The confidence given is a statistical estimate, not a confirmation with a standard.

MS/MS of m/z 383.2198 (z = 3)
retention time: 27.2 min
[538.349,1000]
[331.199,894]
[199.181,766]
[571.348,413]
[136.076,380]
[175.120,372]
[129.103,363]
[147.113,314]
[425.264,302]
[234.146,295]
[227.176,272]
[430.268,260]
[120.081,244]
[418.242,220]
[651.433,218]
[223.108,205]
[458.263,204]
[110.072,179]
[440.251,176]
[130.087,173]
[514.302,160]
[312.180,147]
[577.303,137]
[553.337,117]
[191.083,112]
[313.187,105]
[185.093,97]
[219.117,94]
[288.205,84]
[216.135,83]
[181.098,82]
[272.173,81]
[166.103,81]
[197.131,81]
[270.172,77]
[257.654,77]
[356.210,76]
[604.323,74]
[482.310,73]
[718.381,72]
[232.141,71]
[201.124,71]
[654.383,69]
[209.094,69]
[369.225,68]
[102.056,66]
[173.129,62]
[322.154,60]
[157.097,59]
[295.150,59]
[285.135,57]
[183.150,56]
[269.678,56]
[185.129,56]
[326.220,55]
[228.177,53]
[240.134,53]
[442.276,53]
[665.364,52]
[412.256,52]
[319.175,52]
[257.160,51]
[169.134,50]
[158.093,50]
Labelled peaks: y(1)+ at 147.113; y(2)+ at 234.146; y(3)+ at 331.199; y(3)++ at 166.103; y(4)+ at 430.268; y(5)+ at 577.303; b(4)+ at 458.263; b(5)+ at 571.348; b(6)+ at 718.381; y(1)-H2O+ at 129.103; y(1)-NH3+ at 130.087; y(2)-H2O+ at 216.135; y(3)-H2O+ at 313.187; y(3)-H2O++ at 157.097; y(4)-H2O+ at 412.256; b(4)-H2O+ at 440.251; b(5)-H2O+ at 553.337; b(6)-CH4SO+ at 654.383; imm. E at 102.056
Best candidate: KVETLM(ox)VPSK (almost certain, 99%)
PTMs: oxidation on M6; Molecular formula: C50H90N12O16S; Theoretical neutral mass: 1146.6318 Da; Share of listed intensity explained: 37%; Bond coverage: 6 of 9; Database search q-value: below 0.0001; Taxon: Homo sapiens; Measured neutral mass: 1146.638 Da; Order not shown by the fragments: K1-T4

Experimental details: The sample comes from Homo sapiens. Sample conditions: strain: U-2 OS; material: cells. Enzyme: trypsin. The spectra come from Q Exactive HF, and fragmentation was by HCD.